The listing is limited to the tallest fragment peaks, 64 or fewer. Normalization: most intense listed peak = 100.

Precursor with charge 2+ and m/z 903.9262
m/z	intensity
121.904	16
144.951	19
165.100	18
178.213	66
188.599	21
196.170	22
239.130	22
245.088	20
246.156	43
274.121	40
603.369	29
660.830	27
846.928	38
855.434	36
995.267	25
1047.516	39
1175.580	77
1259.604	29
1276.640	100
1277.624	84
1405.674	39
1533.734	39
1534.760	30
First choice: LC(+57.02)QETQNNSEMLIAR - secure, 99%
Theoretical neutral mass: 1805.8400 Da
Mass error: -1.2 ppm
Matched intensity: 50%
Backbone bonds with an ion: 7 of 14
Source protein: Uncharacterized protein LOC113494787 (LOC113494787, A0A7E5VL76)
Species: Trichoplusia ni
Peak annotations:
  246.156 y2
  603.369 y5
  1047.516 y9
  1175.580 y10
  1276.640 y11
  1405.674 y12
  1533.734 y13
  274.121 b2
  1259.604 y11-NH3

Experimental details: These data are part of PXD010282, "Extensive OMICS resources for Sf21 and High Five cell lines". Species listed for the study: Spodoptera frugiperda and Trichoplusia ni. Conditions of this sample: strain: High Five; material: cells; extract: tryptic peptides, high pH reversed-phase prefractionated; method: MaxQuant Andromeda peak list, HCD FTMS. Digested with trypsin. The software merged each recognised isotope cluster into one peak at charge 1.